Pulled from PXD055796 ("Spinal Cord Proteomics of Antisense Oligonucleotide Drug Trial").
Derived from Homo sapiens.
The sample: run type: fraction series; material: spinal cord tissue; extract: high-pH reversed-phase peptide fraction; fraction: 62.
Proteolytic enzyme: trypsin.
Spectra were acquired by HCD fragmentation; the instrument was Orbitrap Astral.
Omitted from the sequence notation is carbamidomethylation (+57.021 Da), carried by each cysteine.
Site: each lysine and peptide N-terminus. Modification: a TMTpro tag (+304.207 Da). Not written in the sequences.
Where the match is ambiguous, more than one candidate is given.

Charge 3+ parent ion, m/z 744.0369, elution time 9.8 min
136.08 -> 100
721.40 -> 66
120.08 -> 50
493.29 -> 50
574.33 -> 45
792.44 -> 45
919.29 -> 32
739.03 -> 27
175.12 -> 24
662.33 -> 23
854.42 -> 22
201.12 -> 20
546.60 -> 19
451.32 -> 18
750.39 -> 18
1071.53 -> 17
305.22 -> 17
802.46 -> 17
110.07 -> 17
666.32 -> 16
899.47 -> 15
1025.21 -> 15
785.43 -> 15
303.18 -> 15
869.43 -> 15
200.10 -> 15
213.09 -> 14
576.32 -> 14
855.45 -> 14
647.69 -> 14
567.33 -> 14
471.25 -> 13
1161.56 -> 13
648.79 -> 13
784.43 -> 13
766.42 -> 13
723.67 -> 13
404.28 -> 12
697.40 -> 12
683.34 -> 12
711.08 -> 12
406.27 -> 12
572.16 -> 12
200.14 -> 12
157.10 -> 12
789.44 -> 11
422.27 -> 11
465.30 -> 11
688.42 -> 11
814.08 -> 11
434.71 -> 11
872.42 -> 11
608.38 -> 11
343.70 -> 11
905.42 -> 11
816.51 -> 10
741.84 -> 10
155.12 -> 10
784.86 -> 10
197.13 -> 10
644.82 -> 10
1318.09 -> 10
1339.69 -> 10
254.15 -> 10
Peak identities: 175.12 (y_1+ +R) | 303.18 (y_2+ +Q) | 574.33 (y_5+ +SLA) | 784.43 (y_7+ +N[Ammonia-loss]I) | 899.47 (y_8+ +D) | 406.27 (b_1+ +T) | 493.29 (b_2+ +S) | 721.40 (b_4+ +ID) | 792.44 (b_5+ +A) | 766.42 (y_7-H2O+) | 465.30 (a_2+) | 120.08 (F immonium) | 136.08 (Y immonium)
Sequences that fit: {"TSIDAYDNFDN[Ammonia-loss]ISLAQR": "70%"}